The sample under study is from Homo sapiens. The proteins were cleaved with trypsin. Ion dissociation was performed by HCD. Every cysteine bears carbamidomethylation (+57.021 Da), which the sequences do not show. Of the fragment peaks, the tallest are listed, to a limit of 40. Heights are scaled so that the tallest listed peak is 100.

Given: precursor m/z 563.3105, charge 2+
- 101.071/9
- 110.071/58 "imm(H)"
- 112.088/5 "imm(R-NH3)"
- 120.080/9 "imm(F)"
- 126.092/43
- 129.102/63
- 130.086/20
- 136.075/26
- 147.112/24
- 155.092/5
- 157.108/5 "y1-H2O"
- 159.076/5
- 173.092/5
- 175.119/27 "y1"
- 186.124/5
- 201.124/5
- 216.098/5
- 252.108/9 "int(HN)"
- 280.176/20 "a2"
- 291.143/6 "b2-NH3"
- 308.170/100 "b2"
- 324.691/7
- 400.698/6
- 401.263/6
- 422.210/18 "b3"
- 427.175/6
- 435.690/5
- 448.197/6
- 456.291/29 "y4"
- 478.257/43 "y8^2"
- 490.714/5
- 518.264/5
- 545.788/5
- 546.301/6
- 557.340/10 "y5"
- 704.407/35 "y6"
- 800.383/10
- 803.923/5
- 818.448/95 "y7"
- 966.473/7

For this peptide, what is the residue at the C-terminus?
Arginine, symbol R.

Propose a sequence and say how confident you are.
[Acetyl]-KHNFTPLAR, probability 95%